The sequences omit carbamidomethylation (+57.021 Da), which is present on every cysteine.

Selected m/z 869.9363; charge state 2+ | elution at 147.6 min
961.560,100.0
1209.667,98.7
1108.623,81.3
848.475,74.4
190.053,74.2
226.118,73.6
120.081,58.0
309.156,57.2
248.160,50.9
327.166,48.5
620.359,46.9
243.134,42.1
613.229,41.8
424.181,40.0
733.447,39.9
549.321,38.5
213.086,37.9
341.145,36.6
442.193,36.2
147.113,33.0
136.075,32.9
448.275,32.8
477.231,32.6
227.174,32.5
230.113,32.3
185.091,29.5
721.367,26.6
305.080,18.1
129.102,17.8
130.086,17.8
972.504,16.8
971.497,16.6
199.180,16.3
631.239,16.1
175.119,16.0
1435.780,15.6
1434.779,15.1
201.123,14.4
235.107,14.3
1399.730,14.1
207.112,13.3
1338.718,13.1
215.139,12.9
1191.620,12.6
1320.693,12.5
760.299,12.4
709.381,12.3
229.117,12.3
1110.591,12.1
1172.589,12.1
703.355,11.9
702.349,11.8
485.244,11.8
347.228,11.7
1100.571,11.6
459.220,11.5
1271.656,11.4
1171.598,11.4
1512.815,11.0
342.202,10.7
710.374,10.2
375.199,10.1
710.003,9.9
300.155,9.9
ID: (+42.01)-M(+15.99)DPQTFLDIATTVTK, 0.99
Mods: acetylation on the N-terminus and oxidation on M1
Molecular formula: C76H123N17O27S
Theoretical neutral mass: 1737.8495 Da
Precursor error: +4.9 ppm
Matched intensity: 75%
Cleavages seen: 13 of 14
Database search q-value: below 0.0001
Source protein: TMEM38 (MEDL_2518, A0A8S3PTQ0)
Position in protein: 1-15
Species: Mytilus edulis
Precursor neutral mass: 1737.858 Da
Stretches of unproven order: P3-Q4
Ions assigned: 120.081 = immonium F, 129.102 = y1-H2O, 130.086 = y1-NH3, 147.113 = y1, 185.091 = internal DP-CO, 190.053 = b1, 201.123 = internal TV, 213.086 = internal DP, 226.118 = internal PQ, 229.117 = internal LD, 230.113 = internal QT, 248.160 = y2, 300.155 = internal DIA, 305.080 = b2, 309.156 = internal PQT-H2O, 327.166 = internal PQT, 341.145 = internal DPQ, 342.202 = internal LDI, 347.228 = y3, 442.193 = internal DPQT, 448.275 = y4, 477.231 = internal TFLD, 549.321 = y5, 613.229 = b5-H2O, 620.359 = y6, 631.239 = b5, 702.349 = internal PQTFLD, 709.381 = y13-NH3^2, 733.447 = y7, 760.299 = b6-H2O, 848.475 = y8, 961.560 = y9, 1108.623 = y10, 1209.667 = y11, 1320.693 = y12-NH3, 1434.779 = y13, 1435.780 = y13 M+1

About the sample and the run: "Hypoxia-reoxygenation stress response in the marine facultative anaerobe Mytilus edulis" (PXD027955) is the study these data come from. Sample: Mytilus edulis. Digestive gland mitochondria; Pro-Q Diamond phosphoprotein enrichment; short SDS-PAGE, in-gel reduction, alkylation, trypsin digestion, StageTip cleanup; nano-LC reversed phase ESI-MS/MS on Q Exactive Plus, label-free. Sample details: material: digestive gland mitochondria; extract: phosphoprotein enrichment; treatment: normoxic control. The protein sample was treated with trypsin for digestion.